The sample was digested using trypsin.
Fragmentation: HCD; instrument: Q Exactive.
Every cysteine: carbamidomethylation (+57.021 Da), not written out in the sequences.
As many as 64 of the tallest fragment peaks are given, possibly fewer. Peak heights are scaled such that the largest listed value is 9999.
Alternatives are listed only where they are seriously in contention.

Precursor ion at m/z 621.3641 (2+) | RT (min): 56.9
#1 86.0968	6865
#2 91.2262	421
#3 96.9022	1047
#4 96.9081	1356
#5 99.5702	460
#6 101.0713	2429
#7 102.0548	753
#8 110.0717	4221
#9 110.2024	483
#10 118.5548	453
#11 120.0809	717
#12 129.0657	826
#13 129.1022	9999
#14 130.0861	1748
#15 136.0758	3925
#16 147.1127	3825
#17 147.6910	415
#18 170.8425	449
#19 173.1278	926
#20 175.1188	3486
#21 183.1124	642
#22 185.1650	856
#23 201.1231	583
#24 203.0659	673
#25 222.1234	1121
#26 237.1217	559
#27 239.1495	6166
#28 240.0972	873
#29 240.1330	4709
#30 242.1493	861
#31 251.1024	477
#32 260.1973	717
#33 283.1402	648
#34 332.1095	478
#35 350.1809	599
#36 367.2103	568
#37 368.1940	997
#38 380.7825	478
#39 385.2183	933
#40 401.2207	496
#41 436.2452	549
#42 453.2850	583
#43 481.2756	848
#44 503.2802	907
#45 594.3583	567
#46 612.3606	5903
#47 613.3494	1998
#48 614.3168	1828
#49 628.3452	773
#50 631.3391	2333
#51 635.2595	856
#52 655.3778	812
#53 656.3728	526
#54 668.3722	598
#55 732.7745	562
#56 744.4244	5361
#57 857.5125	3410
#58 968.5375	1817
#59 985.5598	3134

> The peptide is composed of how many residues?
10 amino acid residues.

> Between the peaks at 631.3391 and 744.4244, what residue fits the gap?
With a residue mass of 113.0841, leucine or isoleucine (L/I) matches the gap of 113.0853.

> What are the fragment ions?
147.1127  y1
260.1973  y2
503.2802  y4
631.3391  y5
744.4244  y6
857.5125  y7
985.5598  y8
385.2183  b3
129.1022  y1-H2O
130.0861  y1-NH3
614.3168  y5-NH3
968.5375  y8-NH3
239.1495  b2-H2O
240.1330  b2-NH3
367.2103  b3-H2O
368.1940  b3-NH3
481.2756  b4-NH3
594.3583  b5-NH3
101.0713  a1
612.3606  precursor-H2O 2+
242.1493  int QI
86.0968  Imm-L/I
102.0548  Imm-E

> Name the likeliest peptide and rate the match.
1. QKQILQENLK | firm, 99%

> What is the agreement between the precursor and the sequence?
Since the calculated m/z is 621.3642, the error works out to -0.2 ppm.